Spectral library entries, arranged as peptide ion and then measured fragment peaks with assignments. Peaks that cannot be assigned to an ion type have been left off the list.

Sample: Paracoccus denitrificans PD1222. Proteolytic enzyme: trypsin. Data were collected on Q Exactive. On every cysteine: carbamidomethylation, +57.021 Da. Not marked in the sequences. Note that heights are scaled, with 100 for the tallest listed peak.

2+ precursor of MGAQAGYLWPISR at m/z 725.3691
101.072 35 imm. Q
104.053 20 imm. M
129.066 14 int GA
136.076 26 imm. Y
159.092 4 imm. W
172.108 4 int AQ-CO
175.119 25 y1+
183.150 3 int PI-CO
189.070 38 b2+
200.103 29 int AQ
201.123 6 int IS
211.143 3 int PI
257.124 29 int GAQ
260.106 30 b3+
262.152 14 y2+
328.162 14 int GAQA
360.168 4 a4+
371.138 15 b4-NH3+
375.234 7 y3+
388.164 21 b4+
455.262 15 y4-NH3+
459.204 3 b5+
472.288 100 y4+
499.201 3 b6-NH3+
586.815 4 y10-H2O++
658.368 57 y5+
771.454 46 y6+
934.513 22 y7+
991.537 95 y8+
1062.575 74 y9+
1190.626 7 y10+
Probability correct: 0.99

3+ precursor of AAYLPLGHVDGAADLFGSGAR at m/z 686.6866
143.082 19 b2+
175.119 40 y1+
306.145 100 b3+
405.227 24 int PLGH
447.233 27 y5+
504.295 25 int PLGHV
594.302 28 y6+
619.318 26 int PLGHVD
707.383 18 y7+
715.346 20 y15++
811.410 7 y17-H2O++
820.416 72 y17++
1021.510 39 y11+
1136.534 64 y12+
1235.596 23 y13+
Probability correct: 0.99

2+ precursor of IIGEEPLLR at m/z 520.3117
86.097 100 imm. L/I
102.056 1 imm. E
171.113 2 int IG
175.119 7 y1+
187.071 3 int GE
199.181 56 a2+
227.176 11 b2+
284.197 2 b3+
288.202 1 y2+
316.115 2 int GEE
481.313 2 y4-NH3+
498.340 15 y4+
627.383 7 y5+
756.430 3 y6+
795.439 1 y7-H2O+
813.447 61 y7+
926.531 8 y8+
Probability correct: 0.99